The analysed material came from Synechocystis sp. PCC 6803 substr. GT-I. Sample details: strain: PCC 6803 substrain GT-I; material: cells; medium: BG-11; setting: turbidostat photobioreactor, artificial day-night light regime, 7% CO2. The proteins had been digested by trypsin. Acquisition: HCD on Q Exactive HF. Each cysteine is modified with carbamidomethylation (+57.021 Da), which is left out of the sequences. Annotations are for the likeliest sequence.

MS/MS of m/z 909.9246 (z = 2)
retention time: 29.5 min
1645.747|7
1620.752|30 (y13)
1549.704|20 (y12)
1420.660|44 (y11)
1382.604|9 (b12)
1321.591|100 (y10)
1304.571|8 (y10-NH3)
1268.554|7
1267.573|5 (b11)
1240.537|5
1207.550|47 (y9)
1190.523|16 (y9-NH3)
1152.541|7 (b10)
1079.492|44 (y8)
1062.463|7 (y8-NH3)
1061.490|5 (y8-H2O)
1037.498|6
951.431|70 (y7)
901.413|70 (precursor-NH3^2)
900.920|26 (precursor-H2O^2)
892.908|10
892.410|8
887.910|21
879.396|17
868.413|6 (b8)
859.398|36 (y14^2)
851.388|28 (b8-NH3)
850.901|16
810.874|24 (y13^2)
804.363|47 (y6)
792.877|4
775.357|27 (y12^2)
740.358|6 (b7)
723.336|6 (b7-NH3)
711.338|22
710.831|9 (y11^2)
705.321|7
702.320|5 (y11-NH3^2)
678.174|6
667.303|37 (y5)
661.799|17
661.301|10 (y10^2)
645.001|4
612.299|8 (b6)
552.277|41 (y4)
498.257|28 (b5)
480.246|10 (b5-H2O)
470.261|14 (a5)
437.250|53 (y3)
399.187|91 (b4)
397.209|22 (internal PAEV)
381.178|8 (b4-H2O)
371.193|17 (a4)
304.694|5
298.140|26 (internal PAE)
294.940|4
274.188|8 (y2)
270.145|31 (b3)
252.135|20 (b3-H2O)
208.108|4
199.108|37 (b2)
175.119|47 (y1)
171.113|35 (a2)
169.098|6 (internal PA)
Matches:
- TPAEVNQQFHDDYVR, probability 99%
Modified residues: none
Monoisotopic mass: 1817.8333 Da
Precursor error: +0.8 ppm
Intensity explained: 88%
Backbone bonds with an ion: 14 of 14